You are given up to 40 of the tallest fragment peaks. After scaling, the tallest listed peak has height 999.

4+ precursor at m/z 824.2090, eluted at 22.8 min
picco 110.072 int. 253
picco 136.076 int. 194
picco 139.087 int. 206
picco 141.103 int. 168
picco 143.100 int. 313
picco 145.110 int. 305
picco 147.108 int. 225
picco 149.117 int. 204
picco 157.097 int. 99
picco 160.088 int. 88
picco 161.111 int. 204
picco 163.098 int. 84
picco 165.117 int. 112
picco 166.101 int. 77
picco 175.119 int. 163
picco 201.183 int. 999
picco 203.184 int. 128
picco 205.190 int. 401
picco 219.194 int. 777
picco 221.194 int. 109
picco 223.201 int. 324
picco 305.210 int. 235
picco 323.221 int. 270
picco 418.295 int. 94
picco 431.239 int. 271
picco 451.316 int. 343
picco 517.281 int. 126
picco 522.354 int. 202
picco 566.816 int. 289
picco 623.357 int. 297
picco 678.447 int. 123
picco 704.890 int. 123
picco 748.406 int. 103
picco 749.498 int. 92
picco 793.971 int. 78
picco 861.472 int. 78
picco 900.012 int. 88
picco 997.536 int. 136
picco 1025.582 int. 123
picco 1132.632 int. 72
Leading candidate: [+304.2054]-TSRPDTAVLYSPDEK[+304.2054]FEAGVAK[+304.2054]
Confidence in the match: almost certain, 99%
Calculated monoisotopic mass: 3292.8071 Da
Bond coverage: 10 of 21
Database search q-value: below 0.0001
Protein match: Transketolase (A0A3Q1FBG6)
Protein positions: 476-497
Precursor neutral mass: 3292.807 Da
Residues whose order the peaks leave open: T1-D5, T6-A7, P12-D13, E14-A18, G19-V20
Explained peaks: 451.316 is y1 | 623.357 is b9(2+) | 566.816 is b8(2+) | 431.239 is b5(2+) | 305.210 is cleaved tag | 522.354 is y2 | 136.076 is imm Y | 517.281 is b7(2+) | 678.447 is y4 | 704.890 is b10(2+) | 748.406 is b11(2+) | 900.012 is y11(2+) | 793.971 is y9(2+) | 861.472 is b5 | 1132.632 is b8

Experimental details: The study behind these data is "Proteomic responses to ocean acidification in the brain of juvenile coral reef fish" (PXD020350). Sample origin: Acanthochromis polyacanthus. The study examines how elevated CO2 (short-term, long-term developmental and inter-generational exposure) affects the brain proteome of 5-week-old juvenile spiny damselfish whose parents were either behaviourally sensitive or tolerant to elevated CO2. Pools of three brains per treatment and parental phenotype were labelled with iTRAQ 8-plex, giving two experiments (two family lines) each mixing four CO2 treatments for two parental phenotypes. The sample: material: whole brain; time: juvenile, 5 weeks old; extract: protein, tryptic peptides, SCX fractionated; mixed channels: control and elevated CO2 (short-term, long-term, inter-generational) for sensitive and tolerant parental phenotypes. Digestion protease: trypsin. Instrument | Q Exactive HF.